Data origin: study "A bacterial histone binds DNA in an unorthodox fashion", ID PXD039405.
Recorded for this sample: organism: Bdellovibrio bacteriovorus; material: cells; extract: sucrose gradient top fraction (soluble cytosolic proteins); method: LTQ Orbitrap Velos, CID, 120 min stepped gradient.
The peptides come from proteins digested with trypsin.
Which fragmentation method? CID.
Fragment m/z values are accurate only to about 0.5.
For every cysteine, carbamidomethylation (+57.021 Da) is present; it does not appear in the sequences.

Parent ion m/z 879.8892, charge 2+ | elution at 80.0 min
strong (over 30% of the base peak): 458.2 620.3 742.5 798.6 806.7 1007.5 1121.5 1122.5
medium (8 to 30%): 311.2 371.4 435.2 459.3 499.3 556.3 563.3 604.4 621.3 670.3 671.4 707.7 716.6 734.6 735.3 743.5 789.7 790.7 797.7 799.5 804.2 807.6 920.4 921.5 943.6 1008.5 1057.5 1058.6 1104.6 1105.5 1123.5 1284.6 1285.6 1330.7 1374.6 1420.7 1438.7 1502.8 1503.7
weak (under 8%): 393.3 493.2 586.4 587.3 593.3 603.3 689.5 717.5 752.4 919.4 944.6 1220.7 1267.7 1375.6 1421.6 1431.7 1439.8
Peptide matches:
  QQAM[+15.9949]YNSNWGQLM[+15.9949]R (0.99)
PTMs: oxidation on M4 and oxidation on M13 | Calculated monoisotopic mass: 1757.7614 Da | Mass error: +1.4 ppm | Explained intensity: 48% | From protein: 5'-nucleotidase (B9G79_01750, A0A1Z3N4G9) | Residues: 397-410 | Observed mass: 1757.764 Da | Residues the ladder does not order: N8-W9, L12-R14
Annotated peaks:
* 435.2 = y(3)
* 563.3 = y(4)
* 620.3 = y(5)
* 920.4 = y(7)
* 1007.5 = y(8)
* 1121.5 = y(9)
* 1284.6 = y(10)
* 1431.7 = y(11)
* 716.6 = y(11)²⁺
* 1502.8 = y(12)
* 752.4 = b(6)
* 603.3 = y(5)-NH3
* 1104.6 = y(9)-NH3
* 1267.7 = y(10)-NH3
* 311.2 = b(3)-NH3
* 458.2 = b(4)-NH3
* 735.3 = b(6)-NH3
* 1122.5 = b(9)-NH3
* 1420.7 = b(12)-NH3
* 459.3 = b(4)-NH3 iso1
* 921.5 = y(7) iso1
* 1008.5 = y(8) iso1
* 1123.5 = b(9)-NH3 iso1
* 1285.6 = y(10) iso1
* 1421.6 = b(12)-NH3 iso1
* 1503.7 = y(12) iso1